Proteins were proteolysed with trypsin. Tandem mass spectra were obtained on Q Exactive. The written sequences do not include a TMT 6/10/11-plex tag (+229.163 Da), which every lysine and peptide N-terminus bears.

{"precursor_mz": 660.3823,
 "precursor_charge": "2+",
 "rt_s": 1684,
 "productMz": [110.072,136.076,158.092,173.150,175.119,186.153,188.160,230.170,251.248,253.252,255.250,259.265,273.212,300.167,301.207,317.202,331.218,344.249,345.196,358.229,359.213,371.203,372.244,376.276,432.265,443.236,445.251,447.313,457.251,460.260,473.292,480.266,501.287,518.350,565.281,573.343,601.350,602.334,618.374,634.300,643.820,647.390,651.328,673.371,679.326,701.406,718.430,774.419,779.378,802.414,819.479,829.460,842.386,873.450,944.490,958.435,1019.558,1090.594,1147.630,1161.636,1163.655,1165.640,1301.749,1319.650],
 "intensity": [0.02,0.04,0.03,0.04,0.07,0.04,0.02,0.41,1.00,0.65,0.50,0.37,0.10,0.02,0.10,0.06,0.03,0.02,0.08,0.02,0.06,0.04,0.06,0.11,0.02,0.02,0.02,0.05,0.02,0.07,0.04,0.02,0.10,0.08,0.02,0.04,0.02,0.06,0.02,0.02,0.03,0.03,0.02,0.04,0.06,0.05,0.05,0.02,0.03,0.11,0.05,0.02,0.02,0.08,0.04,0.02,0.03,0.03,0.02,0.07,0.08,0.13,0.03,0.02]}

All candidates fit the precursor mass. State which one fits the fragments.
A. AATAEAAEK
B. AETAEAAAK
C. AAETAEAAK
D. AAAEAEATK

Best fit: C
b and y ions matched to peaks: 8 for A, 10 for B, 15 for C and 5 for D.

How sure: 99%
Peak annotations: 230.17 (whole tag) | 273.21 (a(1)) | 301.21 (b(1)) | 344.25 (a(2)) | 372.24 (b(2)) | 376.28 (y(1)) | 447.31 (y(2)) | 473.29 (a(3)) | 501.29 (b(3)) | 518.35 (y(3)) | 602.33 (b(4)) | 647.39 (y(4)) | 673.37 (b(5)) | 701.41 (y(5)-NH3) | 718.43 (y(5)) | 774.42 (a(6)) | 802.41 (b(6)) | 819.48 (y(6)) | 873.45 (b(7)) | 944.49 (b(8)) | 1019.56 (y(8))